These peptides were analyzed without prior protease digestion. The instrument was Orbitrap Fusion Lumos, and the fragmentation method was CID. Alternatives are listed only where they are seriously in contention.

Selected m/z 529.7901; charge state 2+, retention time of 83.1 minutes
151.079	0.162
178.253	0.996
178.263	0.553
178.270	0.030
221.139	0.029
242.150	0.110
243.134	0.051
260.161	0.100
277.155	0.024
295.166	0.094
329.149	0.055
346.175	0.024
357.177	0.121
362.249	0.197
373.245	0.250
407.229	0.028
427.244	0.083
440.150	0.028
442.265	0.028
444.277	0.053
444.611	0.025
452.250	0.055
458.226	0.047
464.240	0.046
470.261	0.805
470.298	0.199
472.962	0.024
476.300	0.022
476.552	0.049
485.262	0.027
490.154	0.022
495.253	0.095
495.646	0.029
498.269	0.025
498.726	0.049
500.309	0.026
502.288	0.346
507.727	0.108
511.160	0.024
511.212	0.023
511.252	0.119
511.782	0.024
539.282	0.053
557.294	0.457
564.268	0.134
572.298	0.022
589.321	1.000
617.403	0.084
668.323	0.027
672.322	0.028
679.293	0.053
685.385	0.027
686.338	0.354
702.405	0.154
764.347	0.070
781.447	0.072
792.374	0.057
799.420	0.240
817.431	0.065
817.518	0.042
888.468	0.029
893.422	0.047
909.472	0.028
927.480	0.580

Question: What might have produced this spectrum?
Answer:
1. GLADLSELQL	very high

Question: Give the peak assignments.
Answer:
242.150 b3+
243.134 y2-NH3+
260.161 y2+
357.177 b4+
373.245 y3+
442.265 a5+
452.250 b5-H2O+
458.226 int. SELQ
470.261 b5+
485.262 y4-NH3+
502.288 y4+
539.282 b6-H2O+
557.294 b6+
572.298 y5-NH3+
589.321 y5+
668.323 b7-H2O+
686.338 b7+
702.405 y6+
799.420 b8+
817.431 y7+
888.468 y8+
909.472 b9-H2O+
927.480 b9+

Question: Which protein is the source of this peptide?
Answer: Probable E3 ubiquitin-protein ligase HERC1 (HERC1, Q15751), residues 2287 to 2296.